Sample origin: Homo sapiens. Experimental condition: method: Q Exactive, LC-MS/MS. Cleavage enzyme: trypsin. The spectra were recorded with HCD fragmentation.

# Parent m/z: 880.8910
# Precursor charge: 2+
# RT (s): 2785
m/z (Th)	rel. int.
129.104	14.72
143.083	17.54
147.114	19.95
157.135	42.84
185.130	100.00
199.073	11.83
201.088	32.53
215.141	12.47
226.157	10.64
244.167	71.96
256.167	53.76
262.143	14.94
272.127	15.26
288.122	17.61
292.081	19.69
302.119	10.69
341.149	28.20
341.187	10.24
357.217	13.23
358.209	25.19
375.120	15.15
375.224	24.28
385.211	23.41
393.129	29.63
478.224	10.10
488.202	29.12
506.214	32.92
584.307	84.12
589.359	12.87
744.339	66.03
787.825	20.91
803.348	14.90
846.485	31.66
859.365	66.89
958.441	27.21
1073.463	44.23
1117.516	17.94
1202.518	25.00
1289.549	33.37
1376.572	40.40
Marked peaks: 147.11 (y1 +K) | 244.17 (y2 +P) | 358.21 (y3 +N) | 584.31 (y5 +PE) | 744.34 (y6 +C(+57.02)) | 859.37 (y7 +D) | 958.44 (y8 +V) | 1073.46 (y9 +N(+0.98)) | 1202.52 (y10 +E) | 1289.55 (y11 +S) | 1376.57 (y12 +S) | 185.13 (b2 +IA) | 256.17 (b3 +A) | 385.21 (b4 +E) | 803.35 (b8) | 129.10 (y1-H2O) | 226.16 (y2-H2O) | 341.19 (y3-NH3) | 157.14 (a2) | 357.22 (a4) | 143.08 (internal AA) | 201.09 (internal AE) | 272.13 (internal AAE) | 288.12 (internal AES) | 341.15 (internal PEN)
Best hit: IAAESSEN(+0.98)VDC(+57.02)PENPK - very high
PTMs: deamidation on N8 and carbamidomethylation on C11
Formula: C71H113N19O31S
Mass error: +5.9 ppm
Share of listed intensity explained: 75%
Backbone bonds with an ion: 13 of 15
Residues whose order the peaks leave open: I1-A2, P12-E13